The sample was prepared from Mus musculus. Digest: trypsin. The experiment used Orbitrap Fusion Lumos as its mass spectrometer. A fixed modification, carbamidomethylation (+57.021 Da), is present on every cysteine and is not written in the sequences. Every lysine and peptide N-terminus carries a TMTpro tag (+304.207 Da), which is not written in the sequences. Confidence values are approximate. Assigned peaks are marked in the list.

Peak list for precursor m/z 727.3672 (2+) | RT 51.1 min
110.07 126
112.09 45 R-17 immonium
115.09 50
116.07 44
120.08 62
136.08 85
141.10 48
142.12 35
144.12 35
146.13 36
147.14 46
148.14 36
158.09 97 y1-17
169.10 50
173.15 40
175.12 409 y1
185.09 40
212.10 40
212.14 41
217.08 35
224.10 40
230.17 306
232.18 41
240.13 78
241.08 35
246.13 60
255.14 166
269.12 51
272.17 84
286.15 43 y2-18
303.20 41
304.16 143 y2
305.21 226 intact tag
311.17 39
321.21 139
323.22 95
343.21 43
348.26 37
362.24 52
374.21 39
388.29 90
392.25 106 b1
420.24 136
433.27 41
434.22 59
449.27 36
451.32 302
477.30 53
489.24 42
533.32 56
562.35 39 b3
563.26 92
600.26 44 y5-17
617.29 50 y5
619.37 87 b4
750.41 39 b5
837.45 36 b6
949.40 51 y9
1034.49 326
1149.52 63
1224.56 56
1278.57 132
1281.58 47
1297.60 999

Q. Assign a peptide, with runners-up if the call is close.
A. SLGGMSPSEER
How sure: very high, 99%
Other possibilities: none